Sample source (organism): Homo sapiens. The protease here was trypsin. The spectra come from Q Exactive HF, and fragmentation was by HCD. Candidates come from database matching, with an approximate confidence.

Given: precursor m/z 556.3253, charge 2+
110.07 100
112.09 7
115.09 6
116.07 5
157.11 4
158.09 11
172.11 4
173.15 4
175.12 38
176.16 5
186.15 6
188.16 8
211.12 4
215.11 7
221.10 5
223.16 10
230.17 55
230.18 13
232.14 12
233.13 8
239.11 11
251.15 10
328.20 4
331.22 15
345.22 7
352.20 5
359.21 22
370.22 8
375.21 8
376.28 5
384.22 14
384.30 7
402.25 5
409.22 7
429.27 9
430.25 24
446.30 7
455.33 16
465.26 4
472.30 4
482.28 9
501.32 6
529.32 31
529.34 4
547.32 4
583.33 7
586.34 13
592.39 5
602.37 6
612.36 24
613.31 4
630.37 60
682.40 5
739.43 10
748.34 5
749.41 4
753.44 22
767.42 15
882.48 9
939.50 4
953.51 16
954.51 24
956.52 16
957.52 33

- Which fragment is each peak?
  y1: 175.12
y2: 232.14
y3: 345.22
y4: 482.28
y5: 583.33
y6: 682.40
y7: 753.44
b1: 359.21
b2: 430.25
b3: 529.32
b4: 630.37
b5: 767.42
b5 2+: 384.22
y1-H2O: 157.11
y1-NH3: 158.09
y2-NH3: 215.11
y3-NH3: 328.20
y4-NH3: 465.26
b4-H2O: 612.36
b5-H2O: 749.41
b5-H2O 2+: 375.21
a1: 331.22
a2: 402.25
a3: 501.32
a4: 602.37
a5: 739.43
p-H2O 2+: 547.32
TH-CO internal: 211.12
TH-H2O internal: 221.10
HI-CO internal: 223.16
TH internal: 239.11
HI internal: 251.15
THI internal: 352.20
AVTH internal: 409.22
H immonium: 110.07
R-NH3 immonium: 112.09
intact tag: 230.17

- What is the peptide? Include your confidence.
  (+229.16)-EAVTHIGR
Certainty: 0.99

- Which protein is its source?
  Eukaryotic translation initiation factor 4E (EIF4E, P06730), residues 174 to 181.

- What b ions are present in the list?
  b1, b2, b3, b4 and b5.

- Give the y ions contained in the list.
  y1, y2, y3, y4, y5, y6 and y7.